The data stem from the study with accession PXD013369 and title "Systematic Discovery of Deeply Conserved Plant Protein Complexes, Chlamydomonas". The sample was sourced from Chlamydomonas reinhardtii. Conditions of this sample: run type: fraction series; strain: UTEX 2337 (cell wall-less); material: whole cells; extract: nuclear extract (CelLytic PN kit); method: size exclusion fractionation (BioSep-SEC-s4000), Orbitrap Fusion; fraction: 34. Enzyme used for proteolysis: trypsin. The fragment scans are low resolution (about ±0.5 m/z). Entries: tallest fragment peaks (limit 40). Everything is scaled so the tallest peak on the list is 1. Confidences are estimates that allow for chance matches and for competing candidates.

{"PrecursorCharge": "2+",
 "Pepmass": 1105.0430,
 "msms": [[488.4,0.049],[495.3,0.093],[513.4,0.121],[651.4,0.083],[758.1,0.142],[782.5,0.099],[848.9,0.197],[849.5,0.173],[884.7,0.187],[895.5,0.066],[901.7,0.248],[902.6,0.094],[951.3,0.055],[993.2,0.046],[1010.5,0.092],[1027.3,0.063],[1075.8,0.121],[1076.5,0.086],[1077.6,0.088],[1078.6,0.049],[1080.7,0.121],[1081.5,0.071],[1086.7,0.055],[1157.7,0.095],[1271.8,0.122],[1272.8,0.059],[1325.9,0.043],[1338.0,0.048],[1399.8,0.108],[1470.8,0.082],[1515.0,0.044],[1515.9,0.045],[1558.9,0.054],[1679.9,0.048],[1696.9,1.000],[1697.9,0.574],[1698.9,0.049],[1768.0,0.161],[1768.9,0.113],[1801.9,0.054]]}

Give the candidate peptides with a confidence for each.
- GVTALAPEAQNFDLMYNQVK	99%

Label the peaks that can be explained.
y4+ = 488.4, b6-H2O+ = 495.3, b6+ = 513.4, y5+ = 651.4, y6+ = 782.5, y14++ = 848.9, y15++ = 884.7, y7+ = 895.5, y8+ = 1010.5, y18++ = 1027.3, y19++ = 1076.5, y9+ = 1157.7, y10+ = 1271.8, y10+ isotope = 1272.8, y11+ = 1399.8, y12+ = 1470.8, b15+ = 1558.9, y14-NH3+ = 1679.9, y14+ = 1696.9, y14+ isotope = 1697.9, y15+ = 1768.0, y15+ isotope = 1768.9

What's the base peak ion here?
What appears at m/z 1696.9 is y14+, namely the last 14 residues (PEAQNFDLMYNQVK), charge 1+.

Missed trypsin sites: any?
No.

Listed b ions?
b6 and b15.